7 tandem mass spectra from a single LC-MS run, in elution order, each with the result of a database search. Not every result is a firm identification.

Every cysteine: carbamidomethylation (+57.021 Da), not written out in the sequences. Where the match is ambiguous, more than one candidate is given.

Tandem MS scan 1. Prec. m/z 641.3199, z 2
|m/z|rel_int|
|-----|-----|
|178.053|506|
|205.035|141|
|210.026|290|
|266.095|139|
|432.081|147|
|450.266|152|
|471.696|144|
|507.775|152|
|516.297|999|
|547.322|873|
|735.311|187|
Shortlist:
1. GGGTGGPNHPPAPR(+10) (uncertain)
Measured neutral mass: 1280.625 Da
Fragment assignments: 450.266: y4 | 547.322: y5 | 735.311: b9

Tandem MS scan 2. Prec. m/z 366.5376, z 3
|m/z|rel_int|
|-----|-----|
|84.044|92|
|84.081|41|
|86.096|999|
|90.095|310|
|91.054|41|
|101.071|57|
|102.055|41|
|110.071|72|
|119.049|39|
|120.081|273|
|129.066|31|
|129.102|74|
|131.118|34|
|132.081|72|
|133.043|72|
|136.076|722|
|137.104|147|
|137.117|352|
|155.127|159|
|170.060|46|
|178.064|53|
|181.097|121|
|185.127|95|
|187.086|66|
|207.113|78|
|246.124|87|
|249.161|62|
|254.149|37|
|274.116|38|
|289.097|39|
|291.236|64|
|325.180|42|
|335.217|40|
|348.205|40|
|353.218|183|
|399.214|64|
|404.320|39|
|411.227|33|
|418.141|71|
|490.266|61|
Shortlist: none found
Measured neutral mass: 1096.591 Da

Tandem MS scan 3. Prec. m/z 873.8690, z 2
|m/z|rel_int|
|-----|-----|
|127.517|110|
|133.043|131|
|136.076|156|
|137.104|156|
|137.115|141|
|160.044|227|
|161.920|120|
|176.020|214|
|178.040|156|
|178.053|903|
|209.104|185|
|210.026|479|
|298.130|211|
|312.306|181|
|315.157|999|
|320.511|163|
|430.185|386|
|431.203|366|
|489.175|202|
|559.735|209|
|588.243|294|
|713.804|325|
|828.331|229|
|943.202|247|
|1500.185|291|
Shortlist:
1. YSAHEQEVNCVDCK(+8) (uncertain)
Measured neutral mass: 1745.723 Da
Fragment assignments: 133.043: imm. C(cam) | 136.076: imm. Y | 137.115: y1-H2O | 298.130: y2-NH3 | 315.157: y2 | 430.185: y3 | 489.175: internal NCVD | 588.243: b5 | 828.331: b7-NH3

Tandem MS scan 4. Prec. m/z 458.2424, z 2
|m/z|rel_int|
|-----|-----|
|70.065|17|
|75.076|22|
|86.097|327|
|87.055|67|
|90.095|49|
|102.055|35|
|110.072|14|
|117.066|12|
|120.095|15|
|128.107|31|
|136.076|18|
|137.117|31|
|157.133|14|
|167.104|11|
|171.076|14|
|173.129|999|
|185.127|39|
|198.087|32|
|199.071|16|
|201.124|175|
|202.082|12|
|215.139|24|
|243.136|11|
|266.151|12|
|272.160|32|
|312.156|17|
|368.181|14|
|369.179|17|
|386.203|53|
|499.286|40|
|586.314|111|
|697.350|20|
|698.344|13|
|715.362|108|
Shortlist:
1. SLESINSR(+10) (secure)
Formula: C30[13C]6H64N8[15N]4O15; Calculated mass: 914.4697 Da; Measured neutral mass: 914.470 Da; Residues whose order the peaks leave open: S1-L2
Fragment assignments: 86.097: imm. L/I | 87.055: imm. N | 102.055: imm. E | 173.129: a2 | 185.127: y1 | 201.124: b2 | 202.082: internal NS | 215.139: internal LE-CO | 243.136: internal LE | 272.160: y2 | 312.156: b3-H2O | 369.179: y3-NH3 | 386.203: y3 | 499.286: y4 | 586.314: y5 | 697.350: y6-H2O | 715.362: y6

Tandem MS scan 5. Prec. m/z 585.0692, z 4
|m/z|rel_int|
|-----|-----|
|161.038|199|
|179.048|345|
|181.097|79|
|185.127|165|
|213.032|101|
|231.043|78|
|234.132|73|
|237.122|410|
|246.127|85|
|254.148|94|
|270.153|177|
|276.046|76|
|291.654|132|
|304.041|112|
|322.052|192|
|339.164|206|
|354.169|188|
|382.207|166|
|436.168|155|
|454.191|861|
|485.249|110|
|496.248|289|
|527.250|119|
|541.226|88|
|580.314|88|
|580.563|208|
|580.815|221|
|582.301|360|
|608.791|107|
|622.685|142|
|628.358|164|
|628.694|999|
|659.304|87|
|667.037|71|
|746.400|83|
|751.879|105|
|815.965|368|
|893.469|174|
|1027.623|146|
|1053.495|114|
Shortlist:
1. R(+10)GDDSR(+10)PGPWR(+10)PLVK(+8)PGGWR(+10) (probable)
Formula: C72[13C]30H157N17[15N]18O26; Calculated mass: 2336.2512 Da; Measured neutral mass: 2336.248 Da; Residues whose order the peaks leave open: R1-D3, P7-R11, P12-K15, G17-W19
Fragment assignments: 185.127: y1 | 254.148: internal SR(+10) | 291.654: y5++ | 339.164: b3 | 354.169: b6++ | 454.191: b4 | 485.249: y4 | 541.226: b5 | 580.563: parent-H2O++++ | 580.815: parent-NH3++++ | 582.301: y5 | 628.694: y16+++ | 667.037: y17+++ | 815.965: y14++ | 1027.623: y9

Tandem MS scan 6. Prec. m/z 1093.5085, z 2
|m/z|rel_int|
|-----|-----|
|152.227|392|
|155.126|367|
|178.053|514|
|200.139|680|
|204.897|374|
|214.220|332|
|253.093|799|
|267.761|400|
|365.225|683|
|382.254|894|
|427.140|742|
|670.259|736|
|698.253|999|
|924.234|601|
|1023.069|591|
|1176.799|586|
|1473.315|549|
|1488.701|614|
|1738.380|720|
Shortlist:
1. CEHDGVMTGANGEVSFINIK(+8) (uncertain)
Measured neutral mass: 2185.002 Da
Fragment assignments: 155.126: y1 | 365.225: y3-NH3 | 382.254: y3 | 427.140: b3 | 670.259: a6 | 698.253: b6

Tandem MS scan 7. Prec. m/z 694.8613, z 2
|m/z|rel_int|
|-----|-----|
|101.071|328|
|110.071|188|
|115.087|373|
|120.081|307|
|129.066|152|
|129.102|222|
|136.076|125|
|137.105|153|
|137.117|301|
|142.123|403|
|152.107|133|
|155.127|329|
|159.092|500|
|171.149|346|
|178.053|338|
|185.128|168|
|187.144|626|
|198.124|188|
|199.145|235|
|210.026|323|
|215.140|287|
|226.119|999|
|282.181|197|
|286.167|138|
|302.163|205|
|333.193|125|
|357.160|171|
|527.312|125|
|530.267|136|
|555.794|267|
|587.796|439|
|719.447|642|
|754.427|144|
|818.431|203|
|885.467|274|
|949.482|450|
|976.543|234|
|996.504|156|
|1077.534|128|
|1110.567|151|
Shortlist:
1. LTPQMFQQLM(ox)K(+8) (favoured)
2. LTPQM(ox)FQQLMK(+8) (outside chance)
The peaks do not settle the modification site.
Measured neutral mass: 1387.708 Da
Fragment assignments for the first candidate: 101.071: imm. Q | 120.081: imm. F | 137.117: y1-H2O | 155.127: y1 | 187.144: a2 | 215.140: b2 | 302.163: y2 | 357.160: internal PQM | 555.794: y9-CH4SO++ | 587.796: y9++ | 818.431: y6 | 949.482: y7 | 1077.534: y8

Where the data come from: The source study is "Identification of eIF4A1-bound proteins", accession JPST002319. Biological source: Homo sapiens. SILAC labelling (light naive, heavy SBP-eIF4A1); streptavidin pulldown from lysates; pulldowns pooled; LC-MS/MS on Q Exactive. Recorded for this sample: strain: HEK293; material: cells; extract: streptavidin pulldown; silac mix: light naive cells vs heavy SBP-tagged eIF4A1-expressing cells. The protease used was trypsin. Acquired on Q Exactive.